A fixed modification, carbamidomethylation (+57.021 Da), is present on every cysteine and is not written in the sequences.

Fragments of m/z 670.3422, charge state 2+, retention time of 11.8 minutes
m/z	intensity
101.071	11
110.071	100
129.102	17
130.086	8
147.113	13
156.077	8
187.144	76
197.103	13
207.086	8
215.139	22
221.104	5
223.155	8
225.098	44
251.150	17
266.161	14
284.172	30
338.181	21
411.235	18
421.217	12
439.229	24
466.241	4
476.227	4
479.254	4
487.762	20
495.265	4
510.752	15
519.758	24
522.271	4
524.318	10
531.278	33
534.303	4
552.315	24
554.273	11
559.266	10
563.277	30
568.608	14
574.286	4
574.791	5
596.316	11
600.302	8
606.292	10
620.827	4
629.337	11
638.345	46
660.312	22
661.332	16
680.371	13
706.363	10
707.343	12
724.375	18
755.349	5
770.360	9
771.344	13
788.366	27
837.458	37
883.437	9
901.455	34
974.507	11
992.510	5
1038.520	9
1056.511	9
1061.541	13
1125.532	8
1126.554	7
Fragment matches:
147.11  y1
284.17  y2
559.27  y4
660.31  y5
788.37  y6
901.46  y7
1038.52  y8
519.76  y8++
1125.53  y9
563.28  y9++
215.14  b2
439.23  b4
552.32  b5
680.37  b6
1056.51  b9
129.10  y1-H2O
130.09  y1-NH3
266.16  y2-H2O
495.27  y4-CH4SO
596.32  y5-CH4SO
724.38  y6-CH4SO
770.36  y6-H2O
771.34  y6-NH3
837.46  y7-CH4SO
883.44  y7-H2O
487.76  y8-CH4SO++
510.75  y8-H2O++
1061.54  y9-CH4SO
531.28  y9-CH4SO++
554.27  y9-H2O++
421.22  b4-H2O
534.30  b5-H2O
992.51  b9-CH4SO
187.14  a2
411.24  a4
524.32  a5
638.35  p-CH4SO++
661.33  p-H2O++
197.10  internal-SH-CO
207.09  internal-SH-H2O
223.16  internal-HL-CO
225.10  internal-SH
251.15  internal-HL
338.18  internal-LSH
466.24  internal-SHLQ
101.07  imm(Q)
110.07  imm(H)
What it could be: {"TLSHLQTM[Oxidation]QHK": "confident"}
PTMs: oxidation on M8; Formula: C56H94N18O18S; Mass error: -1.2 ppm; Bonds covered: 8 of 10; Observed mass: 1338.670 Da

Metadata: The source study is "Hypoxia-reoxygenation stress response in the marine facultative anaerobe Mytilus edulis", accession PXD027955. Biological source: Mytilus edulis. Conditions of this sample: material: digestive gland mitochondria; extract: phosphoprotein enrichment; treatment: hypoxia-reoxygenation (10 min anoxia, 15 min reoxygenation). The protein sample was treated with trypsin for digestion. Instrument used: Q Exactive.